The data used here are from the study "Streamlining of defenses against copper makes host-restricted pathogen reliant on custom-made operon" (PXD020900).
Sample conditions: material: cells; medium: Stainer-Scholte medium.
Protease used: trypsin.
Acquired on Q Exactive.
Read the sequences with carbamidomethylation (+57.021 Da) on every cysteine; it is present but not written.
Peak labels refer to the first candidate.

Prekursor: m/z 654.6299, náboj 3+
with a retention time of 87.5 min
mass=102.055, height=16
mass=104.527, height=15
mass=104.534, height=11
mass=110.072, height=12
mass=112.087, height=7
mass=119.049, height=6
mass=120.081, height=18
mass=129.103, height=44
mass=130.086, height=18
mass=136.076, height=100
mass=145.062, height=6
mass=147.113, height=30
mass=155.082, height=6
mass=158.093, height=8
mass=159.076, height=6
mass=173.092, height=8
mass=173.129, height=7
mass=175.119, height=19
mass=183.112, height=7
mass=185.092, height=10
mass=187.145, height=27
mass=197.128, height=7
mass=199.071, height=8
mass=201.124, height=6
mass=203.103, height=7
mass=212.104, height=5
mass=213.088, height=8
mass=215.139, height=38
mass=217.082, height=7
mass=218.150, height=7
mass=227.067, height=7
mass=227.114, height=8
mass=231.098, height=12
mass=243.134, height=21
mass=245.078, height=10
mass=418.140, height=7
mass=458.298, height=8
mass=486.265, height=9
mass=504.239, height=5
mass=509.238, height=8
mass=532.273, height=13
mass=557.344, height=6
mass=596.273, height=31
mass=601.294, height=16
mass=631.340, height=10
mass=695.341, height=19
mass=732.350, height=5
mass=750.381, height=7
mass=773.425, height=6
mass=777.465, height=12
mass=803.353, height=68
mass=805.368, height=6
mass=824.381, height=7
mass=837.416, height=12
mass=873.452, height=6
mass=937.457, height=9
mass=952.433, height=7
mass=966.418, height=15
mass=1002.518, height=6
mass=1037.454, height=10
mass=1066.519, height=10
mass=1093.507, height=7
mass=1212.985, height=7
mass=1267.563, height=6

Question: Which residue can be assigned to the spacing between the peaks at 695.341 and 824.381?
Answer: Spacing 129.040 -> glutamate (E), residue mass 129.043.

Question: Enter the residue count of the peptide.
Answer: It contains 17 residues.

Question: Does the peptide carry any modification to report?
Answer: Yes. Mods: oxidation on M15.

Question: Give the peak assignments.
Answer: 102.055 E immonium, 112.087 R-17 immonium, 129.103 y1-18, 130.086 y1-17, 136.076 Y immonium, 147.113 y1, 227.114 b2-17, 486.265 b4, 509.238 y4, 532.273 y5-64, 596.273 y5, 601.294 b5, 631.340 y6-64, 695.341 y6, 803.353 b7, 824.381 y7, 966.418 b8, 1037.454 b9

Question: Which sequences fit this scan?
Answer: SRIEDSDYATEVSNM(+15.99)TK (99%)

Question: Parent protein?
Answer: Flagellin (flaA, Q06064), residues 348 to 364.

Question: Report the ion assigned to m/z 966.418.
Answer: m/z 966.418 is due to b8, that is, the first 8 residues (SRIEDSDY), charge 1+.

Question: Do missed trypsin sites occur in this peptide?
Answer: 1 missed, following R2.